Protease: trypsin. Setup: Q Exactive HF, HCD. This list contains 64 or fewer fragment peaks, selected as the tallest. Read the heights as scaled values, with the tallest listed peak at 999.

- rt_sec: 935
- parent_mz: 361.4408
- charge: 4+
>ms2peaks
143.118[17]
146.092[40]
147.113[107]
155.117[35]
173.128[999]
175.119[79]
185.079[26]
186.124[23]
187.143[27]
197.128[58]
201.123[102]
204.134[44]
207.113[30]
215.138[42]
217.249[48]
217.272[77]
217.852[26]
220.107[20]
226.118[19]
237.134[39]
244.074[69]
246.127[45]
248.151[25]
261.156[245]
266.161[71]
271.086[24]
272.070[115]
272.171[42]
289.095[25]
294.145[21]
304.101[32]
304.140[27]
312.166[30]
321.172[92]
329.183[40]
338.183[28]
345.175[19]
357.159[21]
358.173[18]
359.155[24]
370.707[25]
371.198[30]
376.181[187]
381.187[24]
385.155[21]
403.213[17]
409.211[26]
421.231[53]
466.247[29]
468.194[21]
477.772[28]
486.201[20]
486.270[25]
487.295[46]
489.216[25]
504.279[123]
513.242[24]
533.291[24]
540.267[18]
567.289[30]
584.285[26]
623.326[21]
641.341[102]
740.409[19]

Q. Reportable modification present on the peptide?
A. Yes. The peptide carries the following: carbamidomethylation on C4 and deamidation on N10.

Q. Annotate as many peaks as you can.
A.
147.113: y1
173.128: a2
186.124: y2-H2O
187.143: internal LT-CO
197.128: internal LT-H2O
201.123: b2
204.134: y2
215.138: internal LT
237.134: internal VH
261.156: y3
266.161: internal HK
289.095: internal QC[+57.0215]
321.172: y6++
329.183: b3
338.183: internal TVH
358.173: y4-H2O
359.155: y4-NH3
370.707: y7++
376.181: y4
381.187: internal HKN[+0.9840]
421.231: y8++
477.772: y9++
489.216: b4
504.279: y5
584.285: b5-H2O
641.341: y6
740.409: y7

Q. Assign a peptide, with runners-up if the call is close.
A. {"SIQC[+57.0215]LTVHKN[+0.9840]GGK": "99%"}

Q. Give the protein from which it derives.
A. WD repeat-containing protein 1 (WDR1, Q2KJH4), residues 322 to 334.

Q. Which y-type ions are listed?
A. y1, y2, y3, y4, y5, y6, y7, y8 and y9.